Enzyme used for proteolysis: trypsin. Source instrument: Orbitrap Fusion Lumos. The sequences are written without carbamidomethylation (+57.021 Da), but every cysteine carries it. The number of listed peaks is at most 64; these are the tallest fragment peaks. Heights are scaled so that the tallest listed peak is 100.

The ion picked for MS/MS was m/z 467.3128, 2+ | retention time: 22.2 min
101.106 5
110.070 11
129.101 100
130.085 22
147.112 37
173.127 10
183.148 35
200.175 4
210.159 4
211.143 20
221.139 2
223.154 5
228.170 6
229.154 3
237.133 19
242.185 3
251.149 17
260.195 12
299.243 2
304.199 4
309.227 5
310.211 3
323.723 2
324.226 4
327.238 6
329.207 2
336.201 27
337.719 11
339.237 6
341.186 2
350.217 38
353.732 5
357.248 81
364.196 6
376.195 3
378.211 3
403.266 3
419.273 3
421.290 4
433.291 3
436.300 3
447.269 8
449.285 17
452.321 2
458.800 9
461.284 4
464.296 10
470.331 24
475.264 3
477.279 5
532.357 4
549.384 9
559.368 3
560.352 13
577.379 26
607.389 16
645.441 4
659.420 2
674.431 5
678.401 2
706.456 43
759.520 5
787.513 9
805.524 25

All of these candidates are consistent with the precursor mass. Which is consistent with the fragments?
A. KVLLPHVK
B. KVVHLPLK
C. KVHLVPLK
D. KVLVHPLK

Choice B (KVVHLPLK).

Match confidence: secure, 99%
Matched peaks: 147.112 y1, 260.195 y2, 357.248 y3, 470.331 y4, 607.389 y5, 304.199 y5++, 706.456 y6, 353.732 y6++, 805.524 y7, 403.266 y7++, 228.170 b2, 327.238 b3, 464.296 b4, 577.379 b5, 674.431 b6, 337.719 b6++, 787.513 b7, 129.101 y1-H2O, 130.085 y1-NH3, 242.185 y2-H2O, 339.237 y3-H2O, 452.321 y4-H2O, 210.159 b2-H2O, 211.143 b2-NH3, 309.227 b3-H2O, 310.211 b3-NH3, 447.269 b4-NH3, 559.368 b5-H2O, 560.352 b5-NH3, 329.207 b6-NH3++, 101.106 a1, 200.175 a2, 299.243 a3, 436.300 a4, 549.384 a5, 759.520 a7, 458.800 parent-NH3++, 223.154 internal HL-CO, 237.133 internal VH, 251.149 internal HL, 324.226 internal LPL, 336.201 internal VVH, 350.217 internal VHL, 449.285 internal VVHL, 461.284 internal HLPL, 110.070 imm. H